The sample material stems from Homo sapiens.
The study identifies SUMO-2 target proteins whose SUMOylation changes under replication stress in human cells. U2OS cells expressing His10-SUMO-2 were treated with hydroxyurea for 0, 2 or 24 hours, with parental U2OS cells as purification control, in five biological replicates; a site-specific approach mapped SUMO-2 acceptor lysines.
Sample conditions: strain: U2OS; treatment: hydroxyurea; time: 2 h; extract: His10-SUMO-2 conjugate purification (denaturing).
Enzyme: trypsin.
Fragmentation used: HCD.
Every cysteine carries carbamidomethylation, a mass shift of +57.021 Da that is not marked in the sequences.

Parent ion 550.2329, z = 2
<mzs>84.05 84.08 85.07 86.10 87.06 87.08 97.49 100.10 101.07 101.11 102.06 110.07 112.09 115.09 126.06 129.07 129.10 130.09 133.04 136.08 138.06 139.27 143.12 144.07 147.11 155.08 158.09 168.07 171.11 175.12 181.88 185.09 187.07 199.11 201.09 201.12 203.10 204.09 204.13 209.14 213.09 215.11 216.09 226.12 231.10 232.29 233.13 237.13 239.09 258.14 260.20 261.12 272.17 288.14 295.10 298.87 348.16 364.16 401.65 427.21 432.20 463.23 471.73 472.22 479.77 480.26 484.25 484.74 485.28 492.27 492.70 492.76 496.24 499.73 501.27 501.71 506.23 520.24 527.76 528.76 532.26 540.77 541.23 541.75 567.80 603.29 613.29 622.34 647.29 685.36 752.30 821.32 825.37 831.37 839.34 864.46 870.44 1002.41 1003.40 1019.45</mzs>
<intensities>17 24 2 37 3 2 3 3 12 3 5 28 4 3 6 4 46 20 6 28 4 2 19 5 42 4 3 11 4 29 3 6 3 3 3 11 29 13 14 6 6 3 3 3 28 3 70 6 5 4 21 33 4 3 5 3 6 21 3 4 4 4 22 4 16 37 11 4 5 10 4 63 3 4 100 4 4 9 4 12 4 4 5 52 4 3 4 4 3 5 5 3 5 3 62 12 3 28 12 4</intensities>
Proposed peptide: PYSCEVCGK
Probability correct: 0.99
Mods: only the fixed ones | Chemical formula: C45H70N12O16S2 | Monoisotopic mass: 1098.4474 Da | Precursor mass error: +3.5 ppm | Matched intensity: 36% | Cleavages seen: 7 of 8 | Protein's organism: Homo sapiens
Ion assignments:
84.05 immonium E-H2O
84.08 immonium K-NH3
101.11 immonium K
102.06 immonium E
129.10 y1-H2O
130.09 y1-NH3
133.04 immonium C(cam)
136.08 immonium Y
147.11 y1
204.13 y2
233.13 a2
261.12 b2
348.16 b3
364.16 y3
463.23 y4
492.70 y8-H2O 2+
501.71 y8 2+
541.23 precursor-H2O 2+
752.30 y6
821.32 y7-H2O
839.34 y7
1002.41 y8